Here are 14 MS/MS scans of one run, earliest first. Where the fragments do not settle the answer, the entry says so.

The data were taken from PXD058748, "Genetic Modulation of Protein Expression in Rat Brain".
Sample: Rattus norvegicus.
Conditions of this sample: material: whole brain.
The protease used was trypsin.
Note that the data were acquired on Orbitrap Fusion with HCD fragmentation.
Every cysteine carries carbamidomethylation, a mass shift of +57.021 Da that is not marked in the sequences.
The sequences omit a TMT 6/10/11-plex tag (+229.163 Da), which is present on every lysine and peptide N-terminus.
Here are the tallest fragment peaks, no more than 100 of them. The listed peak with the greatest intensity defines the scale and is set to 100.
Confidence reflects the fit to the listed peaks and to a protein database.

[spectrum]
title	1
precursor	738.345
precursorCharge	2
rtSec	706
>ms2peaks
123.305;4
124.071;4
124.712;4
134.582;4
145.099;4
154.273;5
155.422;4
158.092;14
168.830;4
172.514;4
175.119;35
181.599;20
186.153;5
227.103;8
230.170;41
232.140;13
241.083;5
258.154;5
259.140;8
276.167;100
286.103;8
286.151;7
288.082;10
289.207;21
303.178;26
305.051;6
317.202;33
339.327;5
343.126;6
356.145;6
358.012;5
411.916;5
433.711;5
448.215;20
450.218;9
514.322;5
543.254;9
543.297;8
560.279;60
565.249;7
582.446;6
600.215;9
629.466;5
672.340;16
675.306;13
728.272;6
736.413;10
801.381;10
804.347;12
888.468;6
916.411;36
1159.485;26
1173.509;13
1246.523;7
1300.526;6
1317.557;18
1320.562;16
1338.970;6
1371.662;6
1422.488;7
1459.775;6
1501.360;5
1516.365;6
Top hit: SPEEEDQEAGR
Confidence: 99%
Backbone bonds with an ion: 8 of 10; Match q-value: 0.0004; Measured neutral mass: 1474.675 Da; Order taken from the database: P2-E3, Q7-E8
Identified fragments:
158.092 y1-NH3
175.119 y1
227.103 int(PE)
230.170 whole tag
232.140 y2
286.151 y3-NH3
289.207 a1
303.178 y3
317.202 b1
356.145 int(PEE)
543.254 y5-NH3
543.297 b3
560.279 y5
600.215 int(PEEED)
672.340 b4
675.306 y6
728.272 int(PEEEDQ)
801.381 b5
804.347 y7
916.411 b6
1159.485 y10
1173.509 b8

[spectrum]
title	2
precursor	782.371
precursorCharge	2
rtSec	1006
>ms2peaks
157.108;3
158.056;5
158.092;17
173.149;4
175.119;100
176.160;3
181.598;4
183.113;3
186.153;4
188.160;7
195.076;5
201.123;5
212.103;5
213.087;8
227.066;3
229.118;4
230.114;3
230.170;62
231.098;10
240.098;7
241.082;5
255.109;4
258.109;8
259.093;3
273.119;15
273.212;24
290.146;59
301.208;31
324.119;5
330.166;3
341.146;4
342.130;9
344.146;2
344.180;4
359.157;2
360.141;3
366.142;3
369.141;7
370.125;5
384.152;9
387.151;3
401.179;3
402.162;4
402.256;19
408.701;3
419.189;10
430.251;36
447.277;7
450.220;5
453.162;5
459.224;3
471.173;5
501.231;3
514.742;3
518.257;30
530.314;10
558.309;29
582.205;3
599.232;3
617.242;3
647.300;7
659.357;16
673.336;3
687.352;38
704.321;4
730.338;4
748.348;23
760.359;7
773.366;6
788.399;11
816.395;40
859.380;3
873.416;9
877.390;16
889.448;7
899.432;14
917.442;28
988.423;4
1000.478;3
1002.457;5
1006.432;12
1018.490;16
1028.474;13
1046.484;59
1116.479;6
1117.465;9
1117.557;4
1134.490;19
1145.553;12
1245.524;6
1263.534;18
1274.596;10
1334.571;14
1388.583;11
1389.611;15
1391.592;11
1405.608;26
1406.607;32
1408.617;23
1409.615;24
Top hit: AEQEETEVEDR
Confidence: 99%
Backbone bonds with an ion: 10 of 10; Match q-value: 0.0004; Measured neutral mass: 1562.727 Da; Order taken from the database: none
Identified fragments:
157.108 y1-H2O
158.092 y1-NH3
175.119 y1
201.123 int(EV-CO)
213.087 int(ET-H2O)
229.118 int(EV)
230.114 int(EQ-CO)
230.170 whole tag
231.098 int(ET)
240.098 int(EQ-H2O)
241.082 int(EE-H2O)
258.109 int(EQ)
259.093 int(EE)
273.119 y2-NH3
273.212 a1
290.146 y2
301.208 b1
330.166 int(TEV)
342.130 int(EET-H2O)
344.146 int(VED)
360.141 int(EET)
369.141 int(EQE-H2O)
387.151 int(EQE)
401.179 y3-H2O
402.162 y3-NH3
402.256 a2
419.189 y3
430.251 b2
501.231 y4-NH3
518.257 y4
530.314 a3
558.309 b3
647.300 y5
659.357 a4
687.352 b4
730.338 y6-H2O
748.348 y6
773.366 p-H2O^2
788.399 a5
816.395 b5
859.380 y7-H2O
877.390 y7
889.448 a6
899.432 b6-H2O
917.442 b6
988.423 y8-H2O
1006.432 y8
1018.490 a7
1028.474 b7-H2O
1046.484 b7
1116.479 y9-H2O
1117.465 y9-NH3
1117.557 a8
1134.490 y9
1145.553 b8
1245.524 y10-H2O
1263.534 y10
1274.596 b9
1389.611 b10

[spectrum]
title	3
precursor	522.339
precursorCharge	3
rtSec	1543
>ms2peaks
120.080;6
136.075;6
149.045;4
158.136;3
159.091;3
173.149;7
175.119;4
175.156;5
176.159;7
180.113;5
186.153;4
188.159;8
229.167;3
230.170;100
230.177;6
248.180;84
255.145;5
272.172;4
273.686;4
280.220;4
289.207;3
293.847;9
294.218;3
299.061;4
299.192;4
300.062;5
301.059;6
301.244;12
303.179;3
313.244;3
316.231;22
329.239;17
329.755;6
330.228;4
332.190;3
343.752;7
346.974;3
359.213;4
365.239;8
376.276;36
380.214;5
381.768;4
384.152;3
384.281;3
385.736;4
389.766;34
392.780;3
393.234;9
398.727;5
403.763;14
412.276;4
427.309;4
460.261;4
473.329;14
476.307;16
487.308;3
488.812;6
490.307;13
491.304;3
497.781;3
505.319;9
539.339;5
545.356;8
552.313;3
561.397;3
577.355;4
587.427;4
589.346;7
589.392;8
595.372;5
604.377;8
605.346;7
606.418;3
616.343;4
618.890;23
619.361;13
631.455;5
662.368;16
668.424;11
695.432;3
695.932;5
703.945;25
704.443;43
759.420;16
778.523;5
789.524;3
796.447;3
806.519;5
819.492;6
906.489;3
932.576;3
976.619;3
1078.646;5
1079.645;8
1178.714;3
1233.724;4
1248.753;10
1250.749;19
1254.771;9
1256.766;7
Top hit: VFIKNEK
Confidence: 99%
Backbone bonds with an ion: 6 of 6; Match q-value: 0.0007; Measured neutral mass: 1563.995 Da; Order taken from the database: none
Identified fragments:
120.080 imm F
230.170 whole tag
301.244 a1
329.239 b1
376.276 y1
476.307 b2
487.308 y2-H2O
488.812 y4^2
505.319 y2
545.356 y5^2
561.397 a3
589.392 b3
595.372 b6^2
618.890 y6^2
619.361 y3
976.619 y4

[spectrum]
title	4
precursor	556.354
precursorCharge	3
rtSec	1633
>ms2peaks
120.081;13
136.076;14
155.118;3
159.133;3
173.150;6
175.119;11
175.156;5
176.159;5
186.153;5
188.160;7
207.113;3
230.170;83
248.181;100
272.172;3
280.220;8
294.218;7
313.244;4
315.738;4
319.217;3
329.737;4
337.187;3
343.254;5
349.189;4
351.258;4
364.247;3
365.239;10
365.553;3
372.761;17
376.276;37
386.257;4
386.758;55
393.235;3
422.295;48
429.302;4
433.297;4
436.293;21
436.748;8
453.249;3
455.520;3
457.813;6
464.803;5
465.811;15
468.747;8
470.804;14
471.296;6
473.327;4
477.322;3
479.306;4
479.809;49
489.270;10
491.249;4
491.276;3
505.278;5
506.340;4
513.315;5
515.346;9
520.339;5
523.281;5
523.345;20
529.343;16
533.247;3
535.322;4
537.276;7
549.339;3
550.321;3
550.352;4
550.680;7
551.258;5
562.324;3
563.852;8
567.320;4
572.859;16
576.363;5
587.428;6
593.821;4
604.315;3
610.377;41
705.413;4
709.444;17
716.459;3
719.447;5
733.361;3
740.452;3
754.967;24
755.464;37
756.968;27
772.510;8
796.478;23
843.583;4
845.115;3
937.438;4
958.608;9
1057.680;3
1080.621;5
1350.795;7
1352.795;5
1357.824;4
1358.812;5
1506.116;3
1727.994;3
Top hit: KANVSVSFK
Confidence: 99%
Backbone bonds with an ion: 8 of 8; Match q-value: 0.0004; Measured neutral mass: 1666.040 Da; Order taken from the database: none
Identified fragments:
120.081 imm F
230.170 whole tag
294.218 b1^2
329.737 b2^2
376.276 y1
386.758 b3^2
436.293 b4^2
470.804 b5-H2O^2
471.296 b5-NH3^2
479.809 b5^2
520.339 b6-H2O^2
523.345 y2
529.343 b6^2
550.352 p-H2O^3
550.680 p-NH3^3
563.852 b7-H2O^2
572.859 b7^2
587.428 b1
610.377 y3
709.444 y4
772.510 b3
796.478 y5
958.608 b5
1057.680 b6
1080.621 y8

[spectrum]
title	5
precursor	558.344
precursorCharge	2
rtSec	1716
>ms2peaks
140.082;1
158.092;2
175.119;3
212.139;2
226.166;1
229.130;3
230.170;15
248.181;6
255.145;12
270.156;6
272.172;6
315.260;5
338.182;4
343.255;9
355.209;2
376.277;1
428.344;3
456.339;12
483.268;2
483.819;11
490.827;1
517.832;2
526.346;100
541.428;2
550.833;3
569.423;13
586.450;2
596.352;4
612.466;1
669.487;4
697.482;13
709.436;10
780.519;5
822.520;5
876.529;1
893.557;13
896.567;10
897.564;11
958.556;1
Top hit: LIIQM[Oxidation]PR
Confidence: 60%
Other possibilities: LILQM[Oxidation]PR - 40%
These differ only by I and L, which have the same mass.
Measured neutral mass: 1114.673 Da
Identified fragments for the leading candidate:
158.092 y1-NH3
175.119 y1
230.170 whole tag
255.145 y2-NH3
272.172 y2
315.260 a1
343.255 b1
355.209 y3-CH4SO
428.344 a2
456.339 b2
483.268 y4-CH4SO
526.346 p-CH4SO^2
541.428 a3
569.423 b3
596.352 y5-CH4SO
669.487 a4
697.482 b4
709.436 y6-CH4SO
780.519 b5-CH4SO

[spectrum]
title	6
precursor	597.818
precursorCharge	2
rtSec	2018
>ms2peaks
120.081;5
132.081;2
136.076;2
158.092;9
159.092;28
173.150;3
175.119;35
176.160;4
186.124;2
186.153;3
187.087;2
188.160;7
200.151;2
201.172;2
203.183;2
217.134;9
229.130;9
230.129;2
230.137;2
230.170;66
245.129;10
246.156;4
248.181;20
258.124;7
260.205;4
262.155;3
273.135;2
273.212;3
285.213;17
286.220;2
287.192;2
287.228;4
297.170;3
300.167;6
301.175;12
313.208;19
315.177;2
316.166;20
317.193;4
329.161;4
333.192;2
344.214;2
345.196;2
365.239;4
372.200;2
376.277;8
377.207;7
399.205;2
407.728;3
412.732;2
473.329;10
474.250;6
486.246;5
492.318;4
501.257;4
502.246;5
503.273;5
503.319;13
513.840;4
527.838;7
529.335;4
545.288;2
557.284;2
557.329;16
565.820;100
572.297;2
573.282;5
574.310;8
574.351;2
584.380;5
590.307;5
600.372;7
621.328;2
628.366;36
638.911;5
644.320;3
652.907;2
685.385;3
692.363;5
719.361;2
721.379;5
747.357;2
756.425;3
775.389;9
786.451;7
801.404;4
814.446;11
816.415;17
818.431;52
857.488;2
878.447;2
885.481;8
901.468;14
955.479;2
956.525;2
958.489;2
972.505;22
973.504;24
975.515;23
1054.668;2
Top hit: M[Oxidation]PFAWAAR
Confidence: 99%
Backbone bonds with an ion: 7 of 7; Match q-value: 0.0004; Measured neutral mass: 1193.621 Da; Order taken from the database: none
Identified fragments:
120.081 imm F
158.092 y1-NH3
159.092 imm W
175.119 y1
229.130 y2-NH3
230.170 whole tag
246.156 y2
300.167 y3-NH3
316.166 int(PFA)
317.193 y3
329.161 int(AWA)
377.207 b1
486.246 y4-NH3
502.246 int(PFAW)
503.273 y4
557.284 y5-NH3
557.329 b3-CH4SO
565.820 p-CH4SO^2
573.282 int(PFAWA)
574.310 y5
621.328 b3
628.366 b4-CH4SO
644.320 int(PFAWAA)
692.363 b4
721.379 y6
801.404 y7-NH3
814.446 b5-CH4SO
818.431 y7
878.447 b5
885.481 b6-CH4SO
956.525 b7-CH4SO

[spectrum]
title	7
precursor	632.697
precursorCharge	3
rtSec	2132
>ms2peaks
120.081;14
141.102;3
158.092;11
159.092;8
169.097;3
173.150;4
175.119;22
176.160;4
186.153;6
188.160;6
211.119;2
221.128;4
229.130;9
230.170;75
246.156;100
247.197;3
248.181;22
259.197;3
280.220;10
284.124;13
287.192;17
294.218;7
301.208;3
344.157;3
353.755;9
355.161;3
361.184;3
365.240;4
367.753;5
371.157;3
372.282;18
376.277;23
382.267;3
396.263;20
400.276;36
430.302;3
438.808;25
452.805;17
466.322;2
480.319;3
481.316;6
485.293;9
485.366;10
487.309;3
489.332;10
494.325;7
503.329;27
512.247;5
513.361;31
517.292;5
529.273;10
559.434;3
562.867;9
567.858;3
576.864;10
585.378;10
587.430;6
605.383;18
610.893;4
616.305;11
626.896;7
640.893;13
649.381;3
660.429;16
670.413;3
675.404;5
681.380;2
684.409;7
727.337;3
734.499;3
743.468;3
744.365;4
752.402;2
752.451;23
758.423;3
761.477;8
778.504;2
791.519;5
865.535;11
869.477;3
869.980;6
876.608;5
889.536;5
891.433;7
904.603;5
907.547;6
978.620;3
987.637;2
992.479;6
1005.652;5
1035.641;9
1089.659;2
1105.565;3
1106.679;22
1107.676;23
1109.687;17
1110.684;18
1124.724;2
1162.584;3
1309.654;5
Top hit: KFGLTFQSPADAR
Confidence: 99%
Backbone bonds with an ion: 11 of 12; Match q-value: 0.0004; Measured neutral mass: 1895.069 Da; Order taken from the database: P9-A10
Identified fragments:
120.081 imm F
158.092 y1-NH3
175.119 y1
229.130 y2-NH3
230.170 whole tag
246.156 y2
284.124 int(PAD)
294.218 b1^2
344.157 y3-NH3
355.161 int(PADA)
361.184 y3
367.753 b2^2
371.157 int(SPAD)
396.263 b3^2
452.805 b4^2
494.325 b5-H2O^2
503.329 b5^2
512.247 y5-NH3
529.273 y5
559.434 a1
567.858 b6-H2O^2
576.864 b6^2
587.430 b1
616.305 y6
640.893 b7^2
675.404 b8-H2O^2
684.409 b8^2
727.337 y7-NH3
734.499 b2
744.365 y7
791.519 b3
876.608 a4
891.433 y8
904.603 b4
987.637 b5-H2O
992.479 y9
1005.652 b5
1105.565 y10
1162.584 y11
1309.654 y12

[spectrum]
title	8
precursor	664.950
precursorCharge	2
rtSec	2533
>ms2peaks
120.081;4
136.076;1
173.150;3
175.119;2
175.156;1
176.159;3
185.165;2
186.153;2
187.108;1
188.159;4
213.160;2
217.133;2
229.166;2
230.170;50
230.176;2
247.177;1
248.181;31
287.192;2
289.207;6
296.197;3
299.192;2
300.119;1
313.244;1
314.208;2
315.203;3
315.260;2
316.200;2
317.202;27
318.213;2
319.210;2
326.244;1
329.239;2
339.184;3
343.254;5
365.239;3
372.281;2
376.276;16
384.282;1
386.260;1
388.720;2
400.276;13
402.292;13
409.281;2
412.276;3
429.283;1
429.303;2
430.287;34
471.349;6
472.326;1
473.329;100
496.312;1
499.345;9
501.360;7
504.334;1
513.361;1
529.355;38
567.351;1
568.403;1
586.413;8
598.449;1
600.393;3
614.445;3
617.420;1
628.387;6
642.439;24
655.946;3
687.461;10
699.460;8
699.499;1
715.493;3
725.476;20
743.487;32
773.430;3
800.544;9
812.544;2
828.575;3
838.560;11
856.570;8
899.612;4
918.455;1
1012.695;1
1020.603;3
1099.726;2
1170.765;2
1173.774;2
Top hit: SIVLTIPK
Confidence: 99%
Backbone bonds with an ion: 7 of 7; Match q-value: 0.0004; Measured neutral mass: 1327.885 Da; Order taken from the database: none
Identified fragments:
185.165 int(IV-CO)
213.160 int(IV)
230.170 whole tag
289.207 a1
296.197 int(VLT-H2O)
314.208 int(VLT)
317.202 b1
326.244 int(IVL)
376.276 y1
402.292 a2
412.276 b2-H2O
430.287 b2
473.329 y2
501.360 a3
529.355 b3
568.403 y3-H2O
586.413 y3
614.445 a4
642.439 b4
655.946 p-H2O^2
687.461 y4
715.493 a5
725.476 b5-H2O
743.487 b5
800.544 y5
828.575 a6
838.560 b6-H2O
856.570 b6
899.612 y6
1012.695 y7

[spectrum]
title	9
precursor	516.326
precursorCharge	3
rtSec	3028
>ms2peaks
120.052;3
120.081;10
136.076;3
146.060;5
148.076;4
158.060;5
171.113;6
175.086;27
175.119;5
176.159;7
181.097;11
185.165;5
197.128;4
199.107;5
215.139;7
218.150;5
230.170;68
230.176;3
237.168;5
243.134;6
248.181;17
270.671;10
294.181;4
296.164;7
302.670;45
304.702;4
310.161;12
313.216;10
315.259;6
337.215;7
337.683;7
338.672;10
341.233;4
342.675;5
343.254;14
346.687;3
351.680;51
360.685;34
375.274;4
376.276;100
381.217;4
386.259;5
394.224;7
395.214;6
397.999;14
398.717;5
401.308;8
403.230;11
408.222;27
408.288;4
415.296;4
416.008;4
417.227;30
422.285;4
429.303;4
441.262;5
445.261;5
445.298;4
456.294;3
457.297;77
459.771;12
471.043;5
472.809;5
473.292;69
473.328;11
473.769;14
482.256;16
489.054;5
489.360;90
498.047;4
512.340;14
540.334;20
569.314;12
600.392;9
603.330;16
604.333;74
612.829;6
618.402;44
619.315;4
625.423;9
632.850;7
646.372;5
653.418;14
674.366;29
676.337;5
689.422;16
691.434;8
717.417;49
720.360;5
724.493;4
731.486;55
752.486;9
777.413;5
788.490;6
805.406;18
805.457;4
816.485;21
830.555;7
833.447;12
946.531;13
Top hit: INM[Oxidation]LVIELK
Confidence: 99%
Backbone bonds with an ion: 8 of 8; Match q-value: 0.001; Measured neutral mass: 1545.956 Da; Order taken from the database: none
Identified fragments:
230.170 whole tag
315.259 a1
343.254 b1
376.276 y1
429.303 a2
457.297 b2
489.360 y2
540.334 b3-CH4SO
600.392 y3-H2O
604.333 b3
618.402 y3
653.418 b4-CH4SO
689.422 a4
717.417 b4
731.486 y4
752.486 b5-CH4SO
788.490 a5
816.485 b5
830.555 y5

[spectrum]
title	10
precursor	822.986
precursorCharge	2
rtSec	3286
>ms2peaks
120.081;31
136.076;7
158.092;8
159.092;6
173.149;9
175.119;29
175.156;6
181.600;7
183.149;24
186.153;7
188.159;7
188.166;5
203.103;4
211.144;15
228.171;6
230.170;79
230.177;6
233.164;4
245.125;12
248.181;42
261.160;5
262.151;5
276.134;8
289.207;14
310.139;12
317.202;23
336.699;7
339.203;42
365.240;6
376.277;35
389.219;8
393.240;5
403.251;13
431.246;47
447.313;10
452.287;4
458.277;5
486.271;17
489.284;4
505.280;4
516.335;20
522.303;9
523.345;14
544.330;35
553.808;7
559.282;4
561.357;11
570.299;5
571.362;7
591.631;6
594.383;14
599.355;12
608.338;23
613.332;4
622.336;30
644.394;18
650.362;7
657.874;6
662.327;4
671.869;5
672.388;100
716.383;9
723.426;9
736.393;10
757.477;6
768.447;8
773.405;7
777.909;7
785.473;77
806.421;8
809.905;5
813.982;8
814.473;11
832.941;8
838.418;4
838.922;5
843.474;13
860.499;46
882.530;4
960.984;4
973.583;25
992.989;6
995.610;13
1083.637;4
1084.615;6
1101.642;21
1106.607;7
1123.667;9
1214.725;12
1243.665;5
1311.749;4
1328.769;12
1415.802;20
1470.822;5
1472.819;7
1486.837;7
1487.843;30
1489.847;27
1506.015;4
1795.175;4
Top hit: SNLQLPLQFLSR
Confidence: 99%
Backbone bonds with an ion: 10 of 11; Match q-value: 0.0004; Measured neutral mass: 1643.957 Da; Order taken from the database: F9-L10
Identified fragments:
120.081 imm F
158.092 y1-NH3
175.119 y1
183.149 int(LP-CO)
211.144 int(LP)
230.170 whole tag
233.164 int(FL-CO)
245.125 y2-NH3
261.160 int(FL)
262.151 y2
276.134 int(QF)
289.207 a1
317.202 b1
339.203 int(QLP)
389.219 int(LQF)
403.251 a2
431.246 b2
452.287 int(LQLP)
486.271 int(PLQF)
505.280 y4-NH3
516.335 a3
522.303 y4
544.330 b3
599.355 y10-NH3^2
644.394 a4
650.362 y5
672.388 b4
757.477 a5
768.447 b5-NH3
785.473 b5
813.982 p-H2O^2
814.473 p-NH3^2
843.474 y7-NH3
860.499 y7
882.530 b6
973.583 y8
995.610 b7
1083.637 y9-H2O
1084.615 y9-NH3
1101.642 y9
1123.667 b8
1214.725 y10
1311.749 y11-NH3
1328.769 y11

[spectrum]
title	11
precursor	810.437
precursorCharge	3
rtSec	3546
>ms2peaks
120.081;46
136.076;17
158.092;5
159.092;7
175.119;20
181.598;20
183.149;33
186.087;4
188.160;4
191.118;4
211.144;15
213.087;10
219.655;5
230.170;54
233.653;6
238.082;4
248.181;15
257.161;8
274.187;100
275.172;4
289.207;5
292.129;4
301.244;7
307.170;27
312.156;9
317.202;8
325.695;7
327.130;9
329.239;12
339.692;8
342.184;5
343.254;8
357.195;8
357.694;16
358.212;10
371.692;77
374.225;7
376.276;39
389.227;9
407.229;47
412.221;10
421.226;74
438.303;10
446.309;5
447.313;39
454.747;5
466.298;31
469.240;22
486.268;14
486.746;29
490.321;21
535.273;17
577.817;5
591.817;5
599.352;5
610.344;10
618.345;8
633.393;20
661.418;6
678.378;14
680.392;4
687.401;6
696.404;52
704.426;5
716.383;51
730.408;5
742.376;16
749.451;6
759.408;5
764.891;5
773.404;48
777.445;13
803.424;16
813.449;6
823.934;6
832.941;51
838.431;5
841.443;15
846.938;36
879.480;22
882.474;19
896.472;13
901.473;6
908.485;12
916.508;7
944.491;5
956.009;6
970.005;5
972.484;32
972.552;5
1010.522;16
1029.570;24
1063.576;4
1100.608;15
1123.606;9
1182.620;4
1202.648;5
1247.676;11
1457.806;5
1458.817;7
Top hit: VHM[Oxidation]EVMPLFAGYLPLPDVR
Confidence: 99%
Backbone bonds with an ion: 16 of 18; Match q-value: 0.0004; Measured neutral mass: 2428.289 Da; Order taken from the database: Y12-L13, P16-D17
Identified fragments:
120.081 imm F
136.076 imm Y
158.092 y1-NH3
175.119 y1
183.149 int(PL-CO)
211.144 int(PL)
213.087 int(PD)
230.170 whole tag
233.653 b2^2
257.161 y2-NH3
274.187 y2
292.129 int(AGY)
301.244 a1
307.170 b3^2
312.156 int(PDV)
329.239 b1
342.184 int(MPL)
358.212 int(PLF)
371.692 b4^2
412.221 b5-H2O^2
421.226 b5^2
438.303 a2
466.298 b2
469.240 y4-NH3
486.268 y4
486.746 b6^2
535.273 b7^2
591.817 b8^2
599.352 y5
678.378 b4-CH4SO
696.404 y6
742.376 b4
777.445 b5-CH4SO
813.449 a5
841.443 b5
908.485 b6-CH4SO
944.491 a6
972.484 b6
972.552 y8
1029.570 y9
1100.608 y10
1182.620 b8
1247.676 y11
1457.806 y13
1458.817 y13 M+1

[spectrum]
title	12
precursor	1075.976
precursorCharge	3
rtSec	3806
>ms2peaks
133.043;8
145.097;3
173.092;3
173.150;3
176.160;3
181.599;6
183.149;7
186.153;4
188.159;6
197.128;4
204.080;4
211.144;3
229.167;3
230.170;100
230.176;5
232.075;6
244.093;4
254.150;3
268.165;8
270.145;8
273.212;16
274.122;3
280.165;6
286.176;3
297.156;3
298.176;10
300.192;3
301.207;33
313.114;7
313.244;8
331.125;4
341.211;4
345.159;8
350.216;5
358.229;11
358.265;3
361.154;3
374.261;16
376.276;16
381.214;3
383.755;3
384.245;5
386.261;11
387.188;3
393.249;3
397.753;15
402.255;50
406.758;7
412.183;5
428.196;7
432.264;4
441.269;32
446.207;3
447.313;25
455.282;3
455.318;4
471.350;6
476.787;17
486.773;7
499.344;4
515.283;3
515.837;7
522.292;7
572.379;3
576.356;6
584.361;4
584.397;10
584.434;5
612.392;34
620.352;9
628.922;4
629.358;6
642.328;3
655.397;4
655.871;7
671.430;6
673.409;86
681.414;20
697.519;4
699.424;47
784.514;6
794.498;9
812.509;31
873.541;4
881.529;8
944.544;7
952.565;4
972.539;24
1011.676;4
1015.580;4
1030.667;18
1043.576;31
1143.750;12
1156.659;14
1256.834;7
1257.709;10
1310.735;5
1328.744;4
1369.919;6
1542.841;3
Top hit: ATPLSLCALTAVDQSVLLLKPEAK
Confidence: 99%
Backbone bonds with an ion: 19 of 23; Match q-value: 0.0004; Measured neutral mass: 3224.906 Da; Order taken from the database: P3-L4, V12-D13, Q14-V16
Identified fragments:
133.043 imm C(cam)
145.097 int(TA-CO)
173.092 int(TA)
183.149 int(PL-CO)
204.080 int(CA-CO)
211.144 int(PL)
230.170 whole tag
232.075 int(CA)
244.093 int(DQ)
268.165 int(ALT-H2O)
273.212 a1
274.122 int(LC)
280.165 y3-NH3^2
286.176 int(ALT)
298.176 int(PLS)
300.192 int(SVL)
301.207 b1
313.114 int(DQS-H2O)
331.125 int(DQS)
345.159 int(LCA)
358.265 y1-H2O
361.154 int(SLC)
374.261 a2
376.276 y1
384.245 b2-H2O
387.188 int(TAVD)
402.255 b2
446.207 int(CALT)
447.313 y2
455.318 int(KP)
471.350 int(LK)
515.837 y5^2
572.379 y6^2
576.356 y3
584.361 int(KPE)
584.397 a4
584.434 int(LLK)
612.392 b4
628.922 y7^2
642.328 int(PLSLCA)
655.397 y4-H2O
671.430 a5
673.409 y4
681.414 b5-H2O
697.519 int(LLLK)
699.424 b5
784.514 a6
794.498 b6-H2O
812.509 b6
944.544 a7
972.539 b7
1015.580 a8
1030.667 y5
1043.576 b8
1143.750 y6
1156.659 b9
1256.834 y7
1257.709 b10
1310.735 b11-H2O
1328.744 b11
1369.919 y8
1542.841 b13

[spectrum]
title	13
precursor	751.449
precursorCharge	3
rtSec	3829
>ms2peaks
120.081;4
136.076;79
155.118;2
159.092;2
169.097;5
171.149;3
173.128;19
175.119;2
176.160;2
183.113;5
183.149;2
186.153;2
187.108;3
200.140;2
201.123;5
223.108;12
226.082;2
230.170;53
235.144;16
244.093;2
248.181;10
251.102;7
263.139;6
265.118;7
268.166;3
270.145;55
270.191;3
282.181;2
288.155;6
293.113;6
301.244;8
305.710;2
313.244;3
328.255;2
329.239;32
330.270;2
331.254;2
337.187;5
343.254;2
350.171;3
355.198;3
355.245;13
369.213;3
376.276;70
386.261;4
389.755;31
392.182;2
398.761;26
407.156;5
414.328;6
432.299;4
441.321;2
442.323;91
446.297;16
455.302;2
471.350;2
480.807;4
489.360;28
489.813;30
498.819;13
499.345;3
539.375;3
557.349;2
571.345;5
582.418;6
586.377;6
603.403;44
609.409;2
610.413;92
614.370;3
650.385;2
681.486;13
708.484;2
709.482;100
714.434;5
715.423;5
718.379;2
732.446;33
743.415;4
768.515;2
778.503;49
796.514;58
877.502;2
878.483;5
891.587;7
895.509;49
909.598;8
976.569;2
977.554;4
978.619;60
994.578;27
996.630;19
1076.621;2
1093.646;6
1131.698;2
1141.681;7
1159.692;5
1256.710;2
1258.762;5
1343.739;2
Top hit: VIPAVSISYVVYENLK
Confidence: 99%
Backbone bonds with an ion: 15 of 15; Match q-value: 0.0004; Measured neutral mass: 2251.325 Da; Order taken from the database: none
Identified fragments:
136.076 imm Y
169.097 int(PA)
173.128 int(SI-CO)
183.113 int(SI-H2O)
187.108 int(VS)
201.123 int(SI)
223.108 int(SY-CO)
226.082 int(EN-H2O)
230.170 whole tag
235.144 int(YV-CO)
244.093 int(EN)
251.102 int(SY)
263.139 int(YV)
265.118 int(YE-CO)
268.166 int(PAV)
270.145 int(SIS-H2O)
282.181 int(IPA)
288.155 int(SIS)
293.113 int(YE)
301.244 a1
329.239 b1
350.171 int(SYV)
355.198 int(PAVS)
376.276 y1
392.182 int(VYE)
407.156 int(YEN)
414.328 a2
442.323 b2
471.350 y2-H2O
489.360 y2
539.375 b3
582.418 a4
586.377 y3-NH3
603.403 y3
610.413 b4
681.486 a5
709.482 b5
714.434 y4-H2O
715.423 y4-NH3
732.446 y4
768.515 a6
778.503 b6-H2O
796.514 b6
877.502 y5-H2O
878.483 y5-NH3
891.587 b7-H2O
895.509 y5
909.598 b7
976.569 y6-H2O
977.554 y6-NH3
978.619 b8-H2O
994.578 y6
996.630 b8
1076.621 y7-NH3
1093.646 y7
1131.698 a9
1141.681 b9-H2O
1159.692 b9
1256.710 y8
1258.762 b10
1343.739 y9

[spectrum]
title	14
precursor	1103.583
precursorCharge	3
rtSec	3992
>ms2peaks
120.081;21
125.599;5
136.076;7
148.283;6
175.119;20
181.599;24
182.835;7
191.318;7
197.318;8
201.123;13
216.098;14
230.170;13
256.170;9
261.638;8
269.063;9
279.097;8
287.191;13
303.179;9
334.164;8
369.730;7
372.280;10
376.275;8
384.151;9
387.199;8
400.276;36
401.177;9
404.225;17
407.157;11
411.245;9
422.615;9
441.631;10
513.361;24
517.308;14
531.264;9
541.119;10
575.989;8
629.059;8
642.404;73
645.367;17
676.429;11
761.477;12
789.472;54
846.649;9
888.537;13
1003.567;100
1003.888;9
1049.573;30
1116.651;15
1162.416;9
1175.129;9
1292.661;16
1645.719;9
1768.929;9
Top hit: GLLEFVDITATNNTNAIQDYLQQLTGAR
Confidence: 99%
Backbone bonds with an ion: 15 of 27; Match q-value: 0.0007; Measured neutral mass: 3307.727 Da; Order taken from the database: T9-I17, Q18-D19, Y20-Q22, G26-A27
Identified fragments:
120.081 imm F
136.076 imm Y
175.119 y1
216.098 int(TN)
230.170 whole tag
279.097 int(DY)
287.191 b1
303.179 y3
372.280 a2
387.199 y4-NH3
400.276 b2
401.177 int(ATNN)
404.225 y4
407.157 int(QDY)
513.361 b3
517.308 y5
642.404 b4
645.367 y6
761.477 a5
789.472 b5
888.537 b6
1003.567 b7
1049.573 y9
1116.651 b8
1292.661 y11